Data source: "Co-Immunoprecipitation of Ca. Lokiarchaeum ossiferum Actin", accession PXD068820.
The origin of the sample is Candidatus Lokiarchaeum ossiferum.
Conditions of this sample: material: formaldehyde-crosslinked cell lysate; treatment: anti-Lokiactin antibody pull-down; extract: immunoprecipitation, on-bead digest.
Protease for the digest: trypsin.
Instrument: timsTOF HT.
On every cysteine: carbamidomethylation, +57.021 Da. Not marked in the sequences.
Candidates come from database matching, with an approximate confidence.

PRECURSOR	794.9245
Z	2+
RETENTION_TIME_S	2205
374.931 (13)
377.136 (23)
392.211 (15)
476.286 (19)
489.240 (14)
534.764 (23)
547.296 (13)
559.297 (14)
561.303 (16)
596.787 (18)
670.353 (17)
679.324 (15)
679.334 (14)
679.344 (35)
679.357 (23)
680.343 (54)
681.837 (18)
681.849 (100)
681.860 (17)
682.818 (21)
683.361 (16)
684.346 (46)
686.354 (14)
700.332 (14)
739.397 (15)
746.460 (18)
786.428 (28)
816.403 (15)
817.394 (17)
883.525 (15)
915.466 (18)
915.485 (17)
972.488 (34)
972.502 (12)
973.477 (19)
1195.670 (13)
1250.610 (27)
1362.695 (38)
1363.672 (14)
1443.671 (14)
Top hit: IIIGGYGVHPGSAYGK
Confidence in the match: fairly high
Calculated monoisotopic mass: 1587.8409 Da | Mass error: -4.1 ppm | From protein: Peptidase T (NEF87_000670, A0ABY6HLJ0) | Protein's organism: Candidatus Lokiarchaeum | Precursor neutral mass: 1587.834 Da
Assigned peaks: y14^2 = 681.849, b14-H2O^2 = 684.346, y14 = 1362.695, y7 = 679.344, y10 = 972.488, precursor-NH3^2 = 786.428, y9 = 915.466, y12^2 = 596.787, y8 = 816.403